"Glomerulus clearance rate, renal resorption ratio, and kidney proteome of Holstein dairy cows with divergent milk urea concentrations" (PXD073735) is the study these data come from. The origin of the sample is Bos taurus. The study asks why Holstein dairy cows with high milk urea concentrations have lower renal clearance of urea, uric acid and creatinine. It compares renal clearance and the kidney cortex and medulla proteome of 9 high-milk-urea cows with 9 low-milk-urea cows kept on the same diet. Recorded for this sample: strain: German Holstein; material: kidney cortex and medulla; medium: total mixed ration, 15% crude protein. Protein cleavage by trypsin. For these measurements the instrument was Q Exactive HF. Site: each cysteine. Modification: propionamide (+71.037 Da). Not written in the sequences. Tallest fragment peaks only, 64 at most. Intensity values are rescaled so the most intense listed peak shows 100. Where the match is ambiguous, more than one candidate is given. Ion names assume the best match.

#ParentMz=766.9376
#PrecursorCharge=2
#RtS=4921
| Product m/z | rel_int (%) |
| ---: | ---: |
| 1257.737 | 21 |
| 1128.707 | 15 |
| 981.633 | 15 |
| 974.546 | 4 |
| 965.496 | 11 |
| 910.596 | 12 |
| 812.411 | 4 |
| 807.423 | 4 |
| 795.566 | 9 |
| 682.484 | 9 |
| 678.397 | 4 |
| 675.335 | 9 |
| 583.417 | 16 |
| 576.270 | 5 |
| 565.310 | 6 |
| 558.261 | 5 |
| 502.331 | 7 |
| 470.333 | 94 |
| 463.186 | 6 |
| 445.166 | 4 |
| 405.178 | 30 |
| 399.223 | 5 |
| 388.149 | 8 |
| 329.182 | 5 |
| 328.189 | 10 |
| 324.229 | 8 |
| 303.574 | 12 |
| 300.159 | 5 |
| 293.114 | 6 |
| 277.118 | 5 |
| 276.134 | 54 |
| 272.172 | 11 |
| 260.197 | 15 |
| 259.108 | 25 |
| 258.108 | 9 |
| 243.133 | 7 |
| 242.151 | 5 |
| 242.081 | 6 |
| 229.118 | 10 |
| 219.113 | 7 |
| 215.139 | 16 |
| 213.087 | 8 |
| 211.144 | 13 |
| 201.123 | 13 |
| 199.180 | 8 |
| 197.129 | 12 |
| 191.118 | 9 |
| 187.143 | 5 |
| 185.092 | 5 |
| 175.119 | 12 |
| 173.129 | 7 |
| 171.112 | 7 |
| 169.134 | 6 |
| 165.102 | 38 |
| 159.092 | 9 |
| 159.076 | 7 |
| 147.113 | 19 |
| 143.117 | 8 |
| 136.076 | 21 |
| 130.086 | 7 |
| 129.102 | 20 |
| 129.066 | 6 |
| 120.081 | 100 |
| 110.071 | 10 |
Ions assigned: 147.113 -> y1+ +K, 260.197 -> y2+ +I, 470.333 -> y4+ +PL, 583.417 -> y5+ +I, 682.484 -> y6+ +V, 795.566 -> y7+ +I, 910.596 -> y8+ +D, 981.633 -> y9+ +A, 1128.707 -> y10+ +F, 1257.737 -> y11+ +E, 276.134 -> b2+ +FQ, 405.178 -> b3+ +E, 129.102 -> y1-H2O+, 130.086 -> y1-NH3+, 259.108 -> b2-NH3+, 388.149 -> b3-NH3+, 191.118 -> internal FA-CO, 201.123 -> internal DI-CO, 211.144 -> internal IP, 219.113 -> internal FA, 229.118 -> internal DI, 258.108 -> internal QE, 277.118 -> internal EF, 324.229 -> internal IPL, 328.189 -> internal DIV, 399.223 -> internal ADIV, 120.081 -> imm. F
Possible sequences:
* FQEFADIVIPLIK (prob. 99%)
Elemental formula: C75H117N15O19; Calculated monoisotopic mass: 1531.8650 Da; Error: -2.8 ppm; Intensity explained: 64%; Bonds covered: 10 of 12; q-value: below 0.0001; Source protein: Proteasome adapter and scaffold protein ECM29 (ECPAS, A0A3Q1MHX1); Neutral mass: 1531.861 Da; Stretches of unproven order: F1-Q2, P10-L11